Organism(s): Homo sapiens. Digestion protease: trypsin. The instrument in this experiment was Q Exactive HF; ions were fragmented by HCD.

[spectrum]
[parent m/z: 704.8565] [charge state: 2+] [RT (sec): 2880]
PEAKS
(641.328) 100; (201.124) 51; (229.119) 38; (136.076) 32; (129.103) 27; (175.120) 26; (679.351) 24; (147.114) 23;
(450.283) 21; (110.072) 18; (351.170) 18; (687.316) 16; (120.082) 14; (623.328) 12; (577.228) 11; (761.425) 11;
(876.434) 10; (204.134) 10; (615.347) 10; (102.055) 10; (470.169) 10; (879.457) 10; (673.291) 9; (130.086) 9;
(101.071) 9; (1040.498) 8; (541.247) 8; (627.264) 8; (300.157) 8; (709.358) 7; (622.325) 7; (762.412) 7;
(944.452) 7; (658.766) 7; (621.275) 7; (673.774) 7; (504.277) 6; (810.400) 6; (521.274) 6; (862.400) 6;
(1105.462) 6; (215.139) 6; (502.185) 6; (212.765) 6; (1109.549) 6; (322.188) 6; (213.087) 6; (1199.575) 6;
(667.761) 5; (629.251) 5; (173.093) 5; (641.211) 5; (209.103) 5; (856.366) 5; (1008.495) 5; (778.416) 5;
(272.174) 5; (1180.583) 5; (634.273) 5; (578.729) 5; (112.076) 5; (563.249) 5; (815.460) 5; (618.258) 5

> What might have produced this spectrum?
DIATETVGTGIM(ox)GK
How sure: 0.99
Other possibilities: -

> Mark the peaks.
y1 147.114, y2 204.134, y3 351.170, y5 521.274, y6 622.325, y7 679.351, y8 778.416, y9 879.457, y10 1008.495, y11 1109.549, y12 1180.583, b2 229.119, b3 300.157, y1-H2O 129.103, y1-NH3 130.086, y7-CH4SO 615.347, y9-CH4SO 815.460, a2 201.124, imm(E) 102.055

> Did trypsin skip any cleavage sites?
No.

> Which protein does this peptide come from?
Inositol polyphosphate 5-phosphatase OCRL (OCRL, Q01968), residues 338 to 351.

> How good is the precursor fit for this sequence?
Theory gives m/z 704.8530; the error is then +4.9 ppm.

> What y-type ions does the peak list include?
y1, y2, y3, y5, y6, y7, y8, y9, y10, y11 and y12.